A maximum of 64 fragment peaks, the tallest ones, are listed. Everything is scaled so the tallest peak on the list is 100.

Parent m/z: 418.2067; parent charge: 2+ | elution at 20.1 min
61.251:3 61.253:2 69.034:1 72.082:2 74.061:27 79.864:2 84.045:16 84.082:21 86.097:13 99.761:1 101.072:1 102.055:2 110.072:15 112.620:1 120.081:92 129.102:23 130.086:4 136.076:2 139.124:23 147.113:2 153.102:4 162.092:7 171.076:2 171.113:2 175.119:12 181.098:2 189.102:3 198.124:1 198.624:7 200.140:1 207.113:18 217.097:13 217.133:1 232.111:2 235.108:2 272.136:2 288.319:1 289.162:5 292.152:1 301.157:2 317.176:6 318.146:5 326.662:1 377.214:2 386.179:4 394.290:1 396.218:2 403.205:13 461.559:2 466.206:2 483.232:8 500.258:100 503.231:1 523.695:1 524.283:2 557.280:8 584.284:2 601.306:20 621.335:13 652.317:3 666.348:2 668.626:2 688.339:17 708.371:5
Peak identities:
y1 +R: 175.119
y2 +N: 289.162
y3 +N: 403.205
y4 +P: 500.258
y5 +T: 601.306
y5^2: 301.157
y6 +S: 688.339
b2 +FS: 235.108
y2-NH3: 272.136
y3-NH3: 386.179
y4-NH3: 483.232
y5-NH3: 584.284
y5-H2O^2: 292.152
b2-H2O: 217.097
b3-H2O: 318.146
a2: 207.113
imm T: 74.061
imm F: 120.081
Putative peptide: FSTPNNR - 0.99
Mods: none
Molecular formula: C35H54N12O12
Theoretical neutral mass: 834.3984 Da
Backbone bonds with an ion: 6 of 6
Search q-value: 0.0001

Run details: This one is from Schistosoma mansoni. For digestion, trypsin was used.